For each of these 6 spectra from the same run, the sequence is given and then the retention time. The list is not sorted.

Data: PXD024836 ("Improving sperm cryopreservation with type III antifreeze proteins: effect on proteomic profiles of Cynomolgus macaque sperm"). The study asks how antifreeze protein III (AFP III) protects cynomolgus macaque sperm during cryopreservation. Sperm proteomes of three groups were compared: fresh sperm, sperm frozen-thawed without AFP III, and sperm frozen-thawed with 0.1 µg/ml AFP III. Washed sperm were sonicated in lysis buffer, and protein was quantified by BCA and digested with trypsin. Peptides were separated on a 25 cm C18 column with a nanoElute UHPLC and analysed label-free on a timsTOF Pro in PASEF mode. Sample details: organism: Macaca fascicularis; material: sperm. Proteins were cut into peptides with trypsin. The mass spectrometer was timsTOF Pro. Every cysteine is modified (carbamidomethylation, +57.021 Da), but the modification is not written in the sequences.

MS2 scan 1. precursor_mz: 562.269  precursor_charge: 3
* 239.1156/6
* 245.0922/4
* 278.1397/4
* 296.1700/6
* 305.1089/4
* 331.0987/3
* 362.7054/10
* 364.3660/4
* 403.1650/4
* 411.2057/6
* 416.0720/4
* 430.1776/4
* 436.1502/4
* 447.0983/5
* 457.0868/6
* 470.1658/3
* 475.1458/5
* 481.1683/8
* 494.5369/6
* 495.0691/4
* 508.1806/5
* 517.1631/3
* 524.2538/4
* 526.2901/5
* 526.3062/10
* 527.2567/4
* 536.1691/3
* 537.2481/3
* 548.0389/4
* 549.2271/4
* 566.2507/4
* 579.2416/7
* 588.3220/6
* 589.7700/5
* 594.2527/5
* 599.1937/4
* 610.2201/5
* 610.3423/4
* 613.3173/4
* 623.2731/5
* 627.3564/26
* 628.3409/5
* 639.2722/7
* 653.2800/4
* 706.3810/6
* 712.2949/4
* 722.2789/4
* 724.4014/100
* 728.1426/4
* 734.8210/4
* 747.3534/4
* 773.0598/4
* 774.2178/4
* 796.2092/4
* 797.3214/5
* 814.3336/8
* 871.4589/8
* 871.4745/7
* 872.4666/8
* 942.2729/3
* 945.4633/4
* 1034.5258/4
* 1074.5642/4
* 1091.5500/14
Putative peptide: FSN[Deamidated]MLGYFPTTIHR (0.90)
Annotated peaks:
y6++	362.7054
b4	481.1683
y4	526.3062
b5	594.2527
y5	627.3564
y6-H2O	706.3810
y6	724.4014
b7-NH3	797.3214
b7	814.3336
y7	871.4745
y8	1034.5258
y9	1091.5500
RT: 56.0 min

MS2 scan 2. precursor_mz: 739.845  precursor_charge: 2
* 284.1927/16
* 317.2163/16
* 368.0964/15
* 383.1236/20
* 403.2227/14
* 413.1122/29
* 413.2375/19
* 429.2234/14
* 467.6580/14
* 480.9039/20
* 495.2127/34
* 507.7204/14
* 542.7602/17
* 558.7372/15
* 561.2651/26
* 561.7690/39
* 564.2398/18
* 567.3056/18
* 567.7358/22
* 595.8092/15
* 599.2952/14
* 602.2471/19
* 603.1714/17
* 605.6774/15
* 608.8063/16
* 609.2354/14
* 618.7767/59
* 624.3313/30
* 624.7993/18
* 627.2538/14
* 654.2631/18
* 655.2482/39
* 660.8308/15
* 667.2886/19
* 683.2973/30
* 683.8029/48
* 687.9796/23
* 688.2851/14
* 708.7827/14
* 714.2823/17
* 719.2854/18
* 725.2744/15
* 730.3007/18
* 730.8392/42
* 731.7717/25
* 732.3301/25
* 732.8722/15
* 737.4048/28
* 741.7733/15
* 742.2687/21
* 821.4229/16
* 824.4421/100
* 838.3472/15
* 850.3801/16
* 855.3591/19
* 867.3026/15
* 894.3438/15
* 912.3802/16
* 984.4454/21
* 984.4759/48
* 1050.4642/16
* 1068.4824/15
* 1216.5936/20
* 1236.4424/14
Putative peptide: IEDHCSLGSYGLK (0.99)
Annotated peaks:
y3	317.2163
b4	495.2127
y10++	561.2651
y5	567.3056
y11++	618.7767
y6	624.3313
b5	655.2482
y12++	683.2973
y12++ 13C	683.8029
a6	714.2823
precursor-H2O++	730.8392
y7	737.4048
b6	742.2687
y8	824.4421
b7	855.3591
b8	912.3802
y9	984.4759
RT: 39.4 min

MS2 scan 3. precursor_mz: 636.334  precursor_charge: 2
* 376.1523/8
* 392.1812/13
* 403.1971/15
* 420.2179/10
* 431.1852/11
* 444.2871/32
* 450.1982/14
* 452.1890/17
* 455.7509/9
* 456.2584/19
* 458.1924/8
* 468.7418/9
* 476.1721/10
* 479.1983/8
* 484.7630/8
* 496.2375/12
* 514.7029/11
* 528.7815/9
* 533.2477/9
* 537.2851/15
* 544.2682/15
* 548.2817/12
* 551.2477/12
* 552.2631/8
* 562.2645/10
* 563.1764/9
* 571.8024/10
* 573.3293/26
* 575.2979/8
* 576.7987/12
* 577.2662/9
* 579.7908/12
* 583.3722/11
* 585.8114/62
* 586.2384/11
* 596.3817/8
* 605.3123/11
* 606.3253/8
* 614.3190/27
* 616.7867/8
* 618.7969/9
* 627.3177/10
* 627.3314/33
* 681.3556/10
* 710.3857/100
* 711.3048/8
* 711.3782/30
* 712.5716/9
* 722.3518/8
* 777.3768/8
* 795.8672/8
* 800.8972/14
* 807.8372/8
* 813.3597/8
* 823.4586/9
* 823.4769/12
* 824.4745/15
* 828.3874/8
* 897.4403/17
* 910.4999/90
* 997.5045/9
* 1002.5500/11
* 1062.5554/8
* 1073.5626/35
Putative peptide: TPYSLHEVAVR (0.99)
Annotated peaks:
b4-H2O	431.1852
y4	444.2871
y8++	455.7509
y9++	537.2851
b5-H2O	544.2682
y5	573.3293
y10++	585.8114
precursor-H2O++	627.3314
y6	710.3857
y7	823.4769
b7	828.3874
y8	910.4999
y9	1073.5626
RT: 26.4 min

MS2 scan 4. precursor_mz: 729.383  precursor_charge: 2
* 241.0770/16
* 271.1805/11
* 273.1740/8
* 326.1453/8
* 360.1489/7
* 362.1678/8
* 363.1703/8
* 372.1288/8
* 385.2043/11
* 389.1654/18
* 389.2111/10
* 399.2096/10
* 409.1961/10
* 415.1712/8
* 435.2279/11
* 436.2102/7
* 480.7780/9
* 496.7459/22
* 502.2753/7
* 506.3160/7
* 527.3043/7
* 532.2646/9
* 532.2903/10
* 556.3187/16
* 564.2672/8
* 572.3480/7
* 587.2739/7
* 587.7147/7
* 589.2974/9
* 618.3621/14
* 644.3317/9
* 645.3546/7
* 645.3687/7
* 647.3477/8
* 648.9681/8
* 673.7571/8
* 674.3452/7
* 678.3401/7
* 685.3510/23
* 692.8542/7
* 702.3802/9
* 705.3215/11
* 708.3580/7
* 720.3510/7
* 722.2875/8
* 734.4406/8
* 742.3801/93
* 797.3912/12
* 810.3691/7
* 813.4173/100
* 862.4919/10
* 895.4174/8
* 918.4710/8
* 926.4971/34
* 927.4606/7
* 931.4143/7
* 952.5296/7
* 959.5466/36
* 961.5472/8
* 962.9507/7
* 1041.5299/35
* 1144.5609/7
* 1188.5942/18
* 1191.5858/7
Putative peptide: GLVFDIAGEGNLPR (0.99)
Annotated peaks:
internal VFD	362.1678
b5	532.2646
y5	556.3187
y12++	644.3317
b6	645.3546
y6	685.3510
y7	742.3801
y8	813.4173
y9	926.4971
y10	1041.5299
y11	1188.5942
RT: 55.6 min

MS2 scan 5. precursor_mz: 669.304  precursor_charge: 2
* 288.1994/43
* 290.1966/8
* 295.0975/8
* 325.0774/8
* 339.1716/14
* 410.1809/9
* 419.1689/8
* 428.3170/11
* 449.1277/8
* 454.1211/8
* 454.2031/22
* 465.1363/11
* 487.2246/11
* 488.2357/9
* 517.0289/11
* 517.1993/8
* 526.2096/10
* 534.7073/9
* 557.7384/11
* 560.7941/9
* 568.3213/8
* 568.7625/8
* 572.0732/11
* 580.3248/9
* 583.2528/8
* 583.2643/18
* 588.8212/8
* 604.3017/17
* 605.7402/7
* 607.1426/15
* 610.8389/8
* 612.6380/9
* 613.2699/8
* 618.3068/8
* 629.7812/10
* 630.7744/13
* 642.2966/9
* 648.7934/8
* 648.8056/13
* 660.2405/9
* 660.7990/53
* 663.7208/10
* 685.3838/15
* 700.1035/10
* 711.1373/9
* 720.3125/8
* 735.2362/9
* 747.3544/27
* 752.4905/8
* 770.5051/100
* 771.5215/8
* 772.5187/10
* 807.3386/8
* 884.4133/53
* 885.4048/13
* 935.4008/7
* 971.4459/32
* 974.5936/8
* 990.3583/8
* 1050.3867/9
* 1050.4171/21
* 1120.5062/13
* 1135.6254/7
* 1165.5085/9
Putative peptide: ATGHSHESQDLR (0.99)
Annotated peaks:
y2	288.1994
b5	454.2031
b10-NH3++	517.1993
y10++	583.2643
y5	618.3068
precursor-NH3++	660.7990
b7	720.3125
y6	747.3544
b8	807.3386
y7	884.4133
b9	935.4008
y8	971.4459
b10	1050.4171
y10	1165.5085
RT: 5.1 min

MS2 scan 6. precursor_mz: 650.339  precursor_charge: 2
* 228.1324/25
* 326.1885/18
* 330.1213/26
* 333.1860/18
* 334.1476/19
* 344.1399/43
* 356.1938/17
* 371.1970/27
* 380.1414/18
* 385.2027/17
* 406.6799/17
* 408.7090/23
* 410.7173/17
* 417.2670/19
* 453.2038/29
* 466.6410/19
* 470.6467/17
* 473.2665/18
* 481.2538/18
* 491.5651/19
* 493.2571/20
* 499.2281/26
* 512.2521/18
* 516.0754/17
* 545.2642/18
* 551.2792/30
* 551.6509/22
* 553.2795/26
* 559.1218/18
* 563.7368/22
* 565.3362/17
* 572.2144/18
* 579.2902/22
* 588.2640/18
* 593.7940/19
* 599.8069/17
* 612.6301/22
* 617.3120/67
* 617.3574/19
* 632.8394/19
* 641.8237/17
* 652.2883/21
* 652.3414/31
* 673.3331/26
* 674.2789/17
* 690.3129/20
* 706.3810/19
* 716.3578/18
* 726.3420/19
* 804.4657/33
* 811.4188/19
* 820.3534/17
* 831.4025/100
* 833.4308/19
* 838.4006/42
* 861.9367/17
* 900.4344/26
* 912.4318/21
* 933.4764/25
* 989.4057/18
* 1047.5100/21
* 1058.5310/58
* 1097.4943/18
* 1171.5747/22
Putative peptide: IQNLDVHFWK (0.99)
Annotated peaks:
y2	333.1860
b3	356.1938
b7++	410.7173
y9++	593.7940
y4	617.3120
precursor-NH3++	641.8237
y6	831.4025
y8	1058.5310
RT: 38.7 min